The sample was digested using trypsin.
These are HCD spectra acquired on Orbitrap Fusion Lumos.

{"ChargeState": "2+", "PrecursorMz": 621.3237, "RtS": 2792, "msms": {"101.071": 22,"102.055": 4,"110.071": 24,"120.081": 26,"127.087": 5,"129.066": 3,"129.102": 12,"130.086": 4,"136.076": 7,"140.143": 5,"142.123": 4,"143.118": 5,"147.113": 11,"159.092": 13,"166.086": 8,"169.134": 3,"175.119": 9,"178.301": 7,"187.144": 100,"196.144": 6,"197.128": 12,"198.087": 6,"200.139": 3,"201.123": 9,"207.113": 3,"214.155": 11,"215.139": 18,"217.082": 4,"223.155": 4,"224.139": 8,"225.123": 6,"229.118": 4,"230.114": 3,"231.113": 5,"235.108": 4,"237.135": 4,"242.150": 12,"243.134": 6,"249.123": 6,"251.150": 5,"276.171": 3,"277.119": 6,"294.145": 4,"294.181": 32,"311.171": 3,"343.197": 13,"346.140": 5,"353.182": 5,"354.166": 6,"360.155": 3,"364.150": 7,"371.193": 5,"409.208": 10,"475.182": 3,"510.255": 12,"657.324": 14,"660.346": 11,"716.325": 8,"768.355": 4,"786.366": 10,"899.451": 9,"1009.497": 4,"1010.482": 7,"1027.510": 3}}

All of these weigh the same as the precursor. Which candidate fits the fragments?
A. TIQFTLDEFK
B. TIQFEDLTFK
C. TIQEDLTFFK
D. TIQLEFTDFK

Candidate D.

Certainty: confident
Peaks accounted for: a2 = 187.144 | y2 = 294.181 | imm F = 120.081 | imm Q = 101.071 | b2 = 215.139 | y5 = 657.324 | b3 = 343.197 | b2-H2O = 197.128 | int. IQ = 242.150 | y4 = 510.255 | y1-H2O = 129.102 | int. IQ-CO = 214.155 | y1 = 147.113 | y6 = 786.366 | y3 = 409.208 | y7 = 899.451 | int. FTD = 364.150 | y8-NH3 = 1010.482 | int. FT = 249.123 | int. LE-H2O = 225.123 | int. LE = 243.134 | int. EF = 277.119 | int. FT-H2O = 231.113 | int. QLE = 371.193 | int. QLE-H2O = 353.182 | int. FTD-H2O = 346.140 | imm E = 102.055 | y1-NH3 = 130.086 | y6-H2O = 768.355 | int. TD = 217.082 | y8-H2O = 1009.497 | y2-H2O = 276.171 | y8 = 1027.510